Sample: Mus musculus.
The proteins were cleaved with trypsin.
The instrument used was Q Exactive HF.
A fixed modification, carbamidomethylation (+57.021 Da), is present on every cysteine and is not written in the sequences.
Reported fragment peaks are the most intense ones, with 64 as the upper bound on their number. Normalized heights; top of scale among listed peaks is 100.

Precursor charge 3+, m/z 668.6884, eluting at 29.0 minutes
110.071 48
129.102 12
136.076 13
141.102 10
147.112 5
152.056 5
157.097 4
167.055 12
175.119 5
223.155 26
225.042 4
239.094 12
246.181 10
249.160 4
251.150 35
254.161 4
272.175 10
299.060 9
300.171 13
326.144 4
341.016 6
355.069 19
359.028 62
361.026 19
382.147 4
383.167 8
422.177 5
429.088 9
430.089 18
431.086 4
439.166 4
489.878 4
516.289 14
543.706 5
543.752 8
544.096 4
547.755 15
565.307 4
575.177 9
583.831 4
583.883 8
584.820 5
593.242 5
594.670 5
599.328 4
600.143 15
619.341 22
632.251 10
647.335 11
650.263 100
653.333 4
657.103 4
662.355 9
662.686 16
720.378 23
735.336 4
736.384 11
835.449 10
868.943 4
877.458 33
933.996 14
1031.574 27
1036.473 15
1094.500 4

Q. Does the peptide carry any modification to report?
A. Negative.

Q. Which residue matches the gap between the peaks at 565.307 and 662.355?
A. Here the gap is 97.048, a match for proline (P) with its residue mass of 97.053.

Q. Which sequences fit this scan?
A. HLSNLPSSHPVVHQQPAR
Confidence: secure, 99%
Competing matches: none found

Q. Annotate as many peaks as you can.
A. 175.119: y1 | 599.328: y5 | 736.384: y6 | 835.449: y7 | 1031.574: y9 | 516.289: y9^2 | 584.820: y10^2 | 720.378: y13^2 | 877.458: y16^2 | 933.996: y17^2 | 251.150: b2 | 565.307: b5 | 662.355: b6 | 868.943: y16-17^2 | 223.155: a2 | 662.686: p-18^3 | 110.071: H immonium